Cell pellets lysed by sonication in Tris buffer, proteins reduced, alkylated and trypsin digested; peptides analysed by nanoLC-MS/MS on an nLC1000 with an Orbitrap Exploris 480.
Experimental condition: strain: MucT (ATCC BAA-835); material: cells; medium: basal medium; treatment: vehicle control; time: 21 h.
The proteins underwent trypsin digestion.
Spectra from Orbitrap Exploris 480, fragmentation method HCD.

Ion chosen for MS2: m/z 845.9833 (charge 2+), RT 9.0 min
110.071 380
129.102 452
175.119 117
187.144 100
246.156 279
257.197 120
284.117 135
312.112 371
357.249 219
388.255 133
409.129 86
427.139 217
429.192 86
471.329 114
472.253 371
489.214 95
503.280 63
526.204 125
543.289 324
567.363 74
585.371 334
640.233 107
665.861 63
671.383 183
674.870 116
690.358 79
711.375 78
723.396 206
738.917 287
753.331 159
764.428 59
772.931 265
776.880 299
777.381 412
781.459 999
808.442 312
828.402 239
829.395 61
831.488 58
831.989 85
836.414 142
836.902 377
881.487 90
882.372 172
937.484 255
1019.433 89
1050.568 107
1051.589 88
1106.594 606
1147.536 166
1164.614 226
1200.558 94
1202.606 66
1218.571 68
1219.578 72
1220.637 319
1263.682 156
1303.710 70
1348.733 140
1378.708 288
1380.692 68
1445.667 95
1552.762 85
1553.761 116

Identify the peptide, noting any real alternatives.
TIKKNPQGLAHDAAVK [99%]

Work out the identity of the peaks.
388.255 -> y4 | 503.280 -> y5 | 711.375 -> y7 | 881.487 -> y9 | 1106.594 -> y11 | 1220.637 -> y12 | 1348.733 -> y13 | 674.870 -> y13^2+ | 738.917 -> y14^2+ | 471.329 -> b4 | 585.371 -> b5 | 1303.710 -> b12 | 723.396 -> b14^2+ | 772.931 -> b15^2+ | 129.102 -> y1-H2O | 665.861 -> y13-H2O^2+ | 567.363 -> b5-H2O | 187.144 -> a2 | 110.071 -> imm H

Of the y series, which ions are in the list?
y4, y5, y7, y9, y11, y12, y13 and y14.

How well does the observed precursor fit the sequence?
The calculated m/z comes out at 845.9836, for an error of -0.3 ppm.